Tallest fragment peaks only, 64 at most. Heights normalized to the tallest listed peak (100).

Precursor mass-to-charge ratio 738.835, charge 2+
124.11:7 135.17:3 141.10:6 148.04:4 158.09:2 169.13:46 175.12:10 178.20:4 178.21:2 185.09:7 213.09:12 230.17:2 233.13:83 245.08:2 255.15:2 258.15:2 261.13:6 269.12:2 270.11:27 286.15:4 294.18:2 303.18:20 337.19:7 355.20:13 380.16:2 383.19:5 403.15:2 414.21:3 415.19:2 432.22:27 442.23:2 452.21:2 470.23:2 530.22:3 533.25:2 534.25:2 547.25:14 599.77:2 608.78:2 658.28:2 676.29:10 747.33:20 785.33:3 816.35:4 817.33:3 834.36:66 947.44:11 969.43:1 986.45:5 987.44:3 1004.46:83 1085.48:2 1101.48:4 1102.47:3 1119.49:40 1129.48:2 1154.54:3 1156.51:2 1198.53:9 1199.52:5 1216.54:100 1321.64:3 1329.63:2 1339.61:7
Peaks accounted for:
  175.12 y(1)+
  303.18 y(2)+
  432.22 y(3)+
  547.25 y(4)+
  676.29 y(5)+
  747.33 y(6)+
  834.36 y(7)+
  947.44 y(8)+
  1004.46 y(9)+
  1119.49 y(10)+
  1216.54 y(11)+
  608.78 y(11)++
  1329.63 y(12)+
  261.13 b(2)+
  530.22 b(5)+
  158.09 y(1)-NH3+
  286.15 y(2)-NH3+
  414.21 y(3)-H2O+
  415.19 y(3)-NH3+
  658.28 y(5)-H2O+
  816.35 y(7)-H2O+
  817.33 y(7)-NH3+
  986.45 y(9)-H2O+
  987.44 y(9)-NH3+
  1101.48 y(10)-H2O+
  1102.47 y(10)-NH3+
  1198.53 y(11)-H2O+
  1199.52 y(11)-NH3+
  599.77 y(11)-H2O++
  294.18 b(3)-CH4SO+
  233.13 a(2)+
  185.09 internal PD-CO
  213.09 internal PD
  245.08 internal ED
  258.15 internal GLS
  270.11 internal PDG
  383.19 internal LPDG
  403.15 internal SAED
  470.23 internal PDGLS
Match: M[+15.9949]LPDGLSAEDEQR - 0.99
Chemical formula: C59H97N17O25S; Monoisotopic mass: 1475.6562 Da; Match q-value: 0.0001; Protein: Mitochondrial coenzyme A diphosphatase NUDT8 (Nudt8, Q9CR24); Protein positions: 1-13; Taxon: Mus musculus; Neutral mass: 1475.655 Da

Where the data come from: Source species: Mus musculus. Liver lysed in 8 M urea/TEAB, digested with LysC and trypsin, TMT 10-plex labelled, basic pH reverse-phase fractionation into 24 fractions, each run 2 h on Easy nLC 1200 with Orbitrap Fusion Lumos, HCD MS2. Sample details: run type: fraction series; material: liver; genotype: Hlcs floxed; time: 24 h fasted; tmt mix: eGFP-injected control and iCre-injected Hlcs liver knockout; fraction: 9. Enzyme: trypsin. The instrument was Orbitrap Fusion Lumos, and the fragmentation method was HCD.